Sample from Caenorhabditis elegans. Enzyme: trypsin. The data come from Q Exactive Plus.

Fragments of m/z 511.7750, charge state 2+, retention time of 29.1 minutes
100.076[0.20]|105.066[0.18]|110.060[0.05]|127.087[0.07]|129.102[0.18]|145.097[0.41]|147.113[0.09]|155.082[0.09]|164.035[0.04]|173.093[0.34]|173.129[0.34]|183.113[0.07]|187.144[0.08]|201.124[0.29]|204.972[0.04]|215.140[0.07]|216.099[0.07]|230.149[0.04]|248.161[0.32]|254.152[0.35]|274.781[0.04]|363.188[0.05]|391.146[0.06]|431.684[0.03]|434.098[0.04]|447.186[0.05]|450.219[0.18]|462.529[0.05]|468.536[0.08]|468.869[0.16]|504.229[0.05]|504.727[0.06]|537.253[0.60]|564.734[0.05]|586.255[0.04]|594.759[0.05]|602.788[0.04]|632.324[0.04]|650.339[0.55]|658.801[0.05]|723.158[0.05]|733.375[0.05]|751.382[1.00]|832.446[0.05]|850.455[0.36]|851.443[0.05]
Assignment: ATVTLSSDTK
P(correct): 99%
Also possible: none
PTMs: none
Monoisotopic mass: 1021.5292 Da
Bonds covered: 8 of 9
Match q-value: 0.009
Protein: Mitotic checkpoint serine/threonine-protein kinase bub-1 (bub-1, Q21776)
Species: Caenorhabditis elegans
Explained peaks:
* 751.382 = y7
* 537.253 = y5
* 650.339 = y6
* 145.097 = a2
* 850.455 = y8
* 254.152 = b3-H2O
* 173.129 = TV-CO internal
* 173.093 = b2
* 248.161 = y2
* 201.124 = TV internal
* 129.102 = y1-H2O
* 450.219 = y4
* 155.082 = b2-H2O
* 147.113 = y1
* 187.144 = TL-CO internal
* 183.113 = TV-H2O internal
* 215.140 = TL internal
* 391.146 = SSDT internal
* 363.188 = y3
* 733.375 = y7-H2O
* 832.446 = y8-H2O
* 632.324 = y6-H2O
* 230.149 = y2-H2O